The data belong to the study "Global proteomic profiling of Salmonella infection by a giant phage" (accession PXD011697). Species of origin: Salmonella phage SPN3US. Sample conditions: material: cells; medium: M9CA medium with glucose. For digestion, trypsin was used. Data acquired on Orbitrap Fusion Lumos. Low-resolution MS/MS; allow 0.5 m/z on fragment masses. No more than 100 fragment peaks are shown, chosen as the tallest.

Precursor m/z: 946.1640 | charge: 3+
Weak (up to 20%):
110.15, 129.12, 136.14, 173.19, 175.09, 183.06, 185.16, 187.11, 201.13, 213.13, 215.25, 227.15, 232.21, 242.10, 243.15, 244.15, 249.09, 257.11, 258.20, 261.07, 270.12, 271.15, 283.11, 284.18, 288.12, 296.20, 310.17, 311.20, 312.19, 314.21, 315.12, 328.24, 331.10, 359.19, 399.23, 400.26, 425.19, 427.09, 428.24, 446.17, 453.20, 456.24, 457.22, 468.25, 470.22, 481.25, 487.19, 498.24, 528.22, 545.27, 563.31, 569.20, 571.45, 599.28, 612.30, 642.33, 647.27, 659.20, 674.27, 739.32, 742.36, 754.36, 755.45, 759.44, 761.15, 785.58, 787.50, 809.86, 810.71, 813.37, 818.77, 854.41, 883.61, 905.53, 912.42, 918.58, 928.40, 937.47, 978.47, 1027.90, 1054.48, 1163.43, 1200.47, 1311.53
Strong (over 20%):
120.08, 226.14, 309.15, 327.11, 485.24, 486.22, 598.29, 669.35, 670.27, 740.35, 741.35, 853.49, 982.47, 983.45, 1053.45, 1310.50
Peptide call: AAQQVATLHGGEFPQTFAEIAALPGVGR
Confidence: confident, 99%
Molecular formula: C127H198N36O38
Calculated monoisotopic mass: 2835.4668 Da
Precursor error: +1.2 ppm
Matched intensity: 43%
Bonds covered: 16 of 27
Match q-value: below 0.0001
Precursor neutral mass: 2835.470 Da
Explained peaks: 120.08 (imm F), 175.09 (y1), 232.21 (y2), 271.15 (b3), 331.10 (y3), 470.22 (a5), 485.24 (y5), 486.22 (y5 isotope), 498.24 (b5), 569.20 (b6), 598.29 (y6), 599.28 (y6 isotope), 669.35 (y7), 740.35 (y8), 741.35 (y8 isotope), 818.77 (b16²⁺), 853.49 (y9), 854.41 (y9 isotope), 982.47 (y10), 1053.45 (y11), 1054.48 (y11 isotope), 1163.43 (b12), 1200.47 (y12), 1310.50 (b13), 1311.53 (b13 isotope)